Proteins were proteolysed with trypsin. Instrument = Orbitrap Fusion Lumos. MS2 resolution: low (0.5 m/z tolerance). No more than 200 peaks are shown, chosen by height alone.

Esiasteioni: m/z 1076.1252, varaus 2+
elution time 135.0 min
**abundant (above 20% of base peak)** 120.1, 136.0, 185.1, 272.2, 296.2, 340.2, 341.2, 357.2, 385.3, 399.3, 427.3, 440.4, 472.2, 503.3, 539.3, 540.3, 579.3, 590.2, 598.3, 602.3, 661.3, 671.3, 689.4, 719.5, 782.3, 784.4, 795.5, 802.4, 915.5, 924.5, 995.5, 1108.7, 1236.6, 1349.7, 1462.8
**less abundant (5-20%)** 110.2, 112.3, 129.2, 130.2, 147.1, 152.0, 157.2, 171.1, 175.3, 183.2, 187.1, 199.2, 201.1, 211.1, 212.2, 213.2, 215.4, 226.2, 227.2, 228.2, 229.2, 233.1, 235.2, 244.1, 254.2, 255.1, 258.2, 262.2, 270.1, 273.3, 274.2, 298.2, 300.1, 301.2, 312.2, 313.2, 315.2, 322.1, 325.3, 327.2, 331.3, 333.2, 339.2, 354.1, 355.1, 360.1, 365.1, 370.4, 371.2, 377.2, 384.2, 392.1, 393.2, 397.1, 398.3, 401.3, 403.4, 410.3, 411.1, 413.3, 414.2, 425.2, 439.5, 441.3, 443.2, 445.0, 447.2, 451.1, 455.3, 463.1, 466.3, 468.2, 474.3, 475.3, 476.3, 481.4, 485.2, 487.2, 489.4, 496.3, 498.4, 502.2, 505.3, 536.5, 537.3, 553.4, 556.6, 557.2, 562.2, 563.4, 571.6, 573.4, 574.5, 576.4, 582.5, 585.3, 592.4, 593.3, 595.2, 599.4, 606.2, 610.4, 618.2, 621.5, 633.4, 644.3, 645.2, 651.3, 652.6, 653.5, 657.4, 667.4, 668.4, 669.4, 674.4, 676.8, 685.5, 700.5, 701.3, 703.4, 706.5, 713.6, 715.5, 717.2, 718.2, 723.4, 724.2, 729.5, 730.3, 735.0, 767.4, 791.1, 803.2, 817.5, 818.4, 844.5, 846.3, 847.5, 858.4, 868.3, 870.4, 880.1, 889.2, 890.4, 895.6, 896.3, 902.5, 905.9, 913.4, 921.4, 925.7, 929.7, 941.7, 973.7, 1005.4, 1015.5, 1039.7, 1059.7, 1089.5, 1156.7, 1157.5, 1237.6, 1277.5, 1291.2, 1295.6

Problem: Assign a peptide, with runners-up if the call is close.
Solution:
1) SPIEYVLIQLAEPLLSPIR (prob. 0.99)

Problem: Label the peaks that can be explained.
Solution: immonium Y 136.0 | y1 175.3 | b2 185.1 | a3 or y2-H2O 270.1 | b3 298.2 | y3 385.3 | b4 427.3 | y4 472.2 | y5 585.3 | b5 590.2 | a6 661.3 | b6-H2O 671.3 | b6 689.4 | b7-H2O 784.4 | y7 795.5 | b7 802.4 | b8 915.5 | y8 924.5 | y8 isotope 925.7 | y9 995.5 | y10 1108.7 | b10 1156.7 | y11 1236.6 | y11 isotope 1237.6 | y12 1349.7 | y13 1462.8

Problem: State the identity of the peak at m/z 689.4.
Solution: The signal at m/z 689.4 corresponds to b6, namely the first 6 residues (SPIEYV), charge 1+.

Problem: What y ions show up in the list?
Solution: y1, y3, y4, y5, y7, y8, y9, y10, y11, y12 and y13.

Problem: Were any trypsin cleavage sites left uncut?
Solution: There are none.